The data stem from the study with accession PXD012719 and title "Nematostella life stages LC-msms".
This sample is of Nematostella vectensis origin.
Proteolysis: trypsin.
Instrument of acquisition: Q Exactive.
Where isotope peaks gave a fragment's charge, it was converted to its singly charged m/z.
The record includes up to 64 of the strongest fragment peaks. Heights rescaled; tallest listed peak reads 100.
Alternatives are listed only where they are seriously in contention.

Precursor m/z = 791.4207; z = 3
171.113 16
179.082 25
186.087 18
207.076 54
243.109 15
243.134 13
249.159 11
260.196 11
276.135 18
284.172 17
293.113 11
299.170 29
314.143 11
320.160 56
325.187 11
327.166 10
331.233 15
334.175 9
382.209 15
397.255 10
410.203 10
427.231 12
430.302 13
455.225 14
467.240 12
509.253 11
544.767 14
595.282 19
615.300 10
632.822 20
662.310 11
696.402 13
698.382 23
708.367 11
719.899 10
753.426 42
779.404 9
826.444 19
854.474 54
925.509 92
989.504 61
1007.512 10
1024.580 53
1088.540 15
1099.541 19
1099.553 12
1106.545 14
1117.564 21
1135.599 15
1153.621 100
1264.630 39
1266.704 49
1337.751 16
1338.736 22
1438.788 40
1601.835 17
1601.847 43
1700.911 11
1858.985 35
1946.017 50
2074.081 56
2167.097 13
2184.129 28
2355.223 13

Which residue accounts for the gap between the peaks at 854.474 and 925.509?
The interval measures 71.035 and matches alanine (A), residue mass 71.037.

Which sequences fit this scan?
IGQGASGTVYTAIEVATGHEVAIK, near certain

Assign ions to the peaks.
y2: 260.196
y3: 331.233
y4: 430.302
y6: 696.402
y7: 753.426
y8: 854.474
y9: 925.509
y10: 1024.580
y11: 1153.621
y12: 1266.704
y13: 1337.751
y14: 1438.788
y14++: 719.899
y15: 1601.847
y16: 1700.911
y18: 1858.985
y19: 1946.017
y21: 2074.081
b2: 171.113
b3: 299.170
b5: 427.231
b12: 1106.545
y11-H2O: 1135.599
y22-H2O: 2184.129
b5-NH3: 410.203
b12-H2O: 1088.540
GQ internal: 186.087
GQG internal: 243.109
IE internal: 243.134
GQGA internal: 314.143